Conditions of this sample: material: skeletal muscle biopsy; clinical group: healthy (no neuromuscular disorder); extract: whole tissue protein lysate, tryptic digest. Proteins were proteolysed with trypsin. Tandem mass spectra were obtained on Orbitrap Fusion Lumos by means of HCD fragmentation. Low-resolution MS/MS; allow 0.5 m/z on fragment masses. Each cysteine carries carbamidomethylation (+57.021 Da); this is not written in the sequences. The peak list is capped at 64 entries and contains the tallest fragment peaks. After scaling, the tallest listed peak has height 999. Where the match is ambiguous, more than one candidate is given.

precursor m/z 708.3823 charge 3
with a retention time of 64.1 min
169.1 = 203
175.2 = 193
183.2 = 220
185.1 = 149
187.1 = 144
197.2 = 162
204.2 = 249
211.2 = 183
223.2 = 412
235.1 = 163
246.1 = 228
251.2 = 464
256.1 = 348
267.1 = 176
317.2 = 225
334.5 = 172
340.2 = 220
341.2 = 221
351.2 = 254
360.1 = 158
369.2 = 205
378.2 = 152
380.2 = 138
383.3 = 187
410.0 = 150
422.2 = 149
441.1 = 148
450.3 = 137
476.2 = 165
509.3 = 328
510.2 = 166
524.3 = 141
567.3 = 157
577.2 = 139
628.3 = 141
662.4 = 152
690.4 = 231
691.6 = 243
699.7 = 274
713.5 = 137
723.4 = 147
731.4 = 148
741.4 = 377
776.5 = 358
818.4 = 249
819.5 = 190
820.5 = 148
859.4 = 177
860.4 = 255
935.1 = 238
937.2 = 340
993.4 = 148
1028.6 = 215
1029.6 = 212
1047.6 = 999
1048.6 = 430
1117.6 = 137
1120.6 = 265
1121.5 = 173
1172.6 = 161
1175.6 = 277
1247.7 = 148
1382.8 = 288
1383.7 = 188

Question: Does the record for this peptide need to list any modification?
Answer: No, none to report.

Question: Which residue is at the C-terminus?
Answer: Lysine [K].

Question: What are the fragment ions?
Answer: 204.2 -> y2 +GK, 317.2 -> y3 +I, 731.4 -> y7, 859.4 -> y8 +K, 1172.6 -> y11 +EAL, 1382.8 -> y13 +PI, 937.2 -> y17^2+, 993.4 -> y18^2+ +L, 251.2 -> b2 +HL, 628.3 -> b5 +FET, 741.4 -> b6 +L, 187.1 -> y2-17, 380.2 -> b3-18, 509.3 -> b4-18, 723.4 -> b6-18, 567.3 -> b10-18^2+, 223.2 -> a2, 1383.7 -> y13 M+1

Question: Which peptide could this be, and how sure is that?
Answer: {"HLFETLPIEALKDSPDIGK": "99%"}

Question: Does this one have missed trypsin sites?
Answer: 1 in total, after K12.

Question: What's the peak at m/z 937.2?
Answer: Peak m/z 937.2 -> y17^2+: the last 17 residues (FETLPIEALKDSPDIGK), charge 2+.

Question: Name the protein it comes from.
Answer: Xin actin-binding repeat-containing protein 2 (XIRP2, A4UGR9), residues 702 to 720.

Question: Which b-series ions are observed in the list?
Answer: b2, b5 and b6.